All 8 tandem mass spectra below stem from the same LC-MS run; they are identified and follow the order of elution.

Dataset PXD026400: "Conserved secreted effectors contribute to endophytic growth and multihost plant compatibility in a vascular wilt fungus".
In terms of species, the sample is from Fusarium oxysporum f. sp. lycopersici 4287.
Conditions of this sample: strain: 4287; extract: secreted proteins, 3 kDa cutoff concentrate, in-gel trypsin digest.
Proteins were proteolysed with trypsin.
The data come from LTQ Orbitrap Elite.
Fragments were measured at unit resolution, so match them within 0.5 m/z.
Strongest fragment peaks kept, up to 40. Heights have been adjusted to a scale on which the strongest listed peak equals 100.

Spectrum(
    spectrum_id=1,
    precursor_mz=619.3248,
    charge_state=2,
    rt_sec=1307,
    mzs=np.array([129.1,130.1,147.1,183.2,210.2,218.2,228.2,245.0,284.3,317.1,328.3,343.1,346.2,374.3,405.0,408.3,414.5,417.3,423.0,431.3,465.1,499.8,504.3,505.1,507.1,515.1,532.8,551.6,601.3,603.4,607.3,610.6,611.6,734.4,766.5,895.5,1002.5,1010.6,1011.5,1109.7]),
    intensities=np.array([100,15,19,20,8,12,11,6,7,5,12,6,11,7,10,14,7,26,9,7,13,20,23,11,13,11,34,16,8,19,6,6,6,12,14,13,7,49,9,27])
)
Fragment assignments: y1 (147.1); y2 (218.2); y3 (346.2); y4 (417.3); y5 (504.3); y6 (603.4); y7 (766.5); y8 (895.5); y9 (1010.6); y10 (1109.7); b2 (228.2); b6 (734.4); y1-H2O (129.1); y3-H2O (328.3); b2-H2O (210.2); b9-H2O (1002.5); a5 (607.3); y9 13C (1011.5)
Candidate peptides:
1) KVDEYVSAQAK | 0.99
Bonds covered: 10 of 10; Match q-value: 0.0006; Source protein: Glucoamylase (FOXG_13566, A0A0J9VVG1); Observed mass: 1236.635 Da

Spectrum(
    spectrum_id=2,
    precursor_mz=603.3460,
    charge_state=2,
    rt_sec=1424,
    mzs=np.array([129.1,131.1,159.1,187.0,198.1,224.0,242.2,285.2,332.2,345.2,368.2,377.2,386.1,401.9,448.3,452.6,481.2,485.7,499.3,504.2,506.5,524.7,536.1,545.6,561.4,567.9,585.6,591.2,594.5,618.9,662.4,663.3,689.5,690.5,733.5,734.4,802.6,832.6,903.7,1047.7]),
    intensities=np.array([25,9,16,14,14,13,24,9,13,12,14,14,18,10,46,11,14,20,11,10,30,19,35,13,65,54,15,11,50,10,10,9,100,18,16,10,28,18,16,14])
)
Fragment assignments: y3 (377.2); y4 (448.3); y5 (561.4); y6 (689.5); y6++ (345.2); y7 (802.6); y7++ (401.9); y8 (903.7); y10 (1047.7); y11++ (567.9); b2 (159.1); b3-H2O (198.1); b4-H2O (285.2); b5-H2O (386.1); b6-H2O (499.3); a2 (131.1); precursor-H2O++ (594.5); y6 13C (690.5)
Candidate peptides:
1) ASGSTIKIATTR | 0.99
Bonds covered: 8 of 11; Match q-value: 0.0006; Source protein: Uncharacterized protein (FOXG_05607, A0A0J9UVX4); Observed mass: 1204.677 Da

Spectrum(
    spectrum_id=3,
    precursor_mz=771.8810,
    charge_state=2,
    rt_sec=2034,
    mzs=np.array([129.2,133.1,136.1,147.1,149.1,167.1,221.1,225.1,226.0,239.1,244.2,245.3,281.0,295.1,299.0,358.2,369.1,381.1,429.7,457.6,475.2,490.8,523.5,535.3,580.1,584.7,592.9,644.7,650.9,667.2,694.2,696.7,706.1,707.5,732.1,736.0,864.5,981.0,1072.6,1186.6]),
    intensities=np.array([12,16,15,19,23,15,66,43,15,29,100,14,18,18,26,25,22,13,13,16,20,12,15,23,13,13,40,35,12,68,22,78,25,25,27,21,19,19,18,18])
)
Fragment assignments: y1 (147.1); y3 (358.2); y7 (864.5); y11 (1186.6); y1-H2O (129.2); y2 or b2 (244.2); y9 or b10 (1072.6); imm Y (136.1)
Candidate peptides:
1) DQIGGHAETYINPK | 0.90
Bonds covered: 4 of 13; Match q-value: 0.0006; Observed mass: 1541.747 Da

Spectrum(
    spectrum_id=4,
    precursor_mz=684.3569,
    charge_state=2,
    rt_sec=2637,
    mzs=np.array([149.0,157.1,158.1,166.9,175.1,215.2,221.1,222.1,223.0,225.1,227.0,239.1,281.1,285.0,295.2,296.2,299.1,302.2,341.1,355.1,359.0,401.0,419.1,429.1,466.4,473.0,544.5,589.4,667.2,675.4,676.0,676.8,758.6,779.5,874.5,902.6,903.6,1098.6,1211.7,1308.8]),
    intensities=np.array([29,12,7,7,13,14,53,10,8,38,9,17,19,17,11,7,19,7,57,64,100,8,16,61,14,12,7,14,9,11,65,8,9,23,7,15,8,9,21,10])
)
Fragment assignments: y1 (175.1); y4 (466.4); y7 (779.5); y10 (1098.6); y11 (1211.7); b5 (589.4); b8 (902.6); y2-NH3 (215.2); y3-NH3 (302.2); a8 (874.5); precursor-H2O++ (675.4); b8 13C (903.6)
Candidate peptides:
1) RLGYVPSEFSGR | 0.90
Bonds covered: 5 of 11; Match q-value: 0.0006; Source protein: Peptide hydrolase (FOXG_09102, A0A0J9VAF2); Observed mass: 1366.699 Da

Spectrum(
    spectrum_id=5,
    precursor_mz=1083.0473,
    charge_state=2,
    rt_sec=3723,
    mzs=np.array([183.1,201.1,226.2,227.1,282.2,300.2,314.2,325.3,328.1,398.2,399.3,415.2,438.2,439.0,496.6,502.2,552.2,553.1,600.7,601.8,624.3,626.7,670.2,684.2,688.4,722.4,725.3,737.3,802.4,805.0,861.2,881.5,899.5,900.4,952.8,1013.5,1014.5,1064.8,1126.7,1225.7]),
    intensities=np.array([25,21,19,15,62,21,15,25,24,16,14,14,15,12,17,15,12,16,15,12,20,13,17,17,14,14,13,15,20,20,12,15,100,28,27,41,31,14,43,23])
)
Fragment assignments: y6 (688.4); y7 (802.4); y8 (899.5); y9 (1013.5); y10 (1126.7); y11 (1225.7); b2 (201.1); b3 (300.2); b4 (399.3); y8-H2O (881.5); b2-H2O (183.1); b3-H2O (282.2); y8 13C (900.4); y9 13C (1014.5)
Candidate peptides:
1) VTVVDSNPQVINPNGGTYYK | 0.99
Bonds covered: 9 of 19; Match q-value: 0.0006; Source protein: Gluconolactonase (FOXG_16906, A0A0J9WVK3); Observed mass: 2164.080 Da

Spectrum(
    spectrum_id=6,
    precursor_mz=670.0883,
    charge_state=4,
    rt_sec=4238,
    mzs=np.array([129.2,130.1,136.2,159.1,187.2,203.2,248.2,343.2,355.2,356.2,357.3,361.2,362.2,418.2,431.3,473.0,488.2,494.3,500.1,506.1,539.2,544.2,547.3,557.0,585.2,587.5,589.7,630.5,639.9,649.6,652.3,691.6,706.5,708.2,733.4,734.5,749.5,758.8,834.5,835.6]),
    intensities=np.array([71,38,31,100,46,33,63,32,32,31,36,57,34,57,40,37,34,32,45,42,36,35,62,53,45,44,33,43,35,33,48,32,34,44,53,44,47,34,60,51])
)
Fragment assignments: y2 (248.2); y4 (418.2); y5 (547.3); y6 (733.4); y7 (834.5); b2 (187.2); b5 (544.2); b13++ (708.2); imm W (159.1)
Candidate peptides:
1) ADDKNKTELDQGVTLSQTWEAVTK | 0.90
Bonds covered: 8 of 23; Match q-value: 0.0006; Source protein: Alcohol dehydrogenase (NADP+) (FOXG_11406, A0A0J9VK05); Observed mass: 2676.324 Da

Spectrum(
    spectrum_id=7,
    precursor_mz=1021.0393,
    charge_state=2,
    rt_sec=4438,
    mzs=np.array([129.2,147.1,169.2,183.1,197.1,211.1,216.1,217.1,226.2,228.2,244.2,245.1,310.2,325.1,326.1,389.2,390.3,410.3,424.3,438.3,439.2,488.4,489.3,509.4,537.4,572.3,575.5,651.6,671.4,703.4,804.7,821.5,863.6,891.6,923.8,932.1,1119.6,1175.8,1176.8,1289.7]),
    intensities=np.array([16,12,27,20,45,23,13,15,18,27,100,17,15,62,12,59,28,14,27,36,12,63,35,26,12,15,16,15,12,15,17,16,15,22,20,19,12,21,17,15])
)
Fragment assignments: y1 (147.1); y2 (244.2); y4 (488.4); y6 (703.4); y7 (804.7); y8 (891.6); y12 (1175.8); y13 (1289.7); b2 (197.1); b3 (310.2); b4 (424.3); b5 (537.4); b6 (651.6); y1-H2O (129.2); y2-H2O (226.2); a2 (169.2); a5 (509.4); y12 13C (1176.8)
Candidate peptides:
1) VPLNLNTNGVGASTTNPFPK | 0.99
Bonds covered: 13 of 19; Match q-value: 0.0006; Source protein: Malate dehydrogenase (FOXG_05089, A0A0J9UUE0); Observed mass: 2040.064 Da

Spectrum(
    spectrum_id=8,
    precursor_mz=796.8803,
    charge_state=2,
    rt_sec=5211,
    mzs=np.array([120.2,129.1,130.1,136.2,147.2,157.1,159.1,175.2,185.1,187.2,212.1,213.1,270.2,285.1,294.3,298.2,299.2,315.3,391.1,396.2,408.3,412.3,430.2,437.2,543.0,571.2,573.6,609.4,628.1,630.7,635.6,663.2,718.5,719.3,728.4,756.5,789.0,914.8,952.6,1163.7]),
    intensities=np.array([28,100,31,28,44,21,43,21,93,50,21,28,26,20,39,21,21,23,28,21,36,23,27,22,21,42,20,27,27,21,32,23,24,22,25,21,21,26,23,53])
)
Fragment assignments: y1 (147.2); y2 (294.3); y3 (408.3); y4 (571.2); y5 (718.5); y7 (952.6); y9 (1163.7); b2 (315.3); b3 (430.2); b6 (728.4); y1-H2O (129.1); y9-H2O++ (573.6); b2-NH3 (298.2); b3-H2O (412.3); imm F (120.2); imm Y (136.2); imm W (159.1)
Candidate peptides:
1) KWDPNSFFYNFK | 0.99
Bonds covered: 9 of 11; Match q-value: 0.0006; Source protein: FAD-binding PCMH-type domain-containing protein (FOXG_04049, A0A0J9UMM2); Observed mass: 1591.746 Da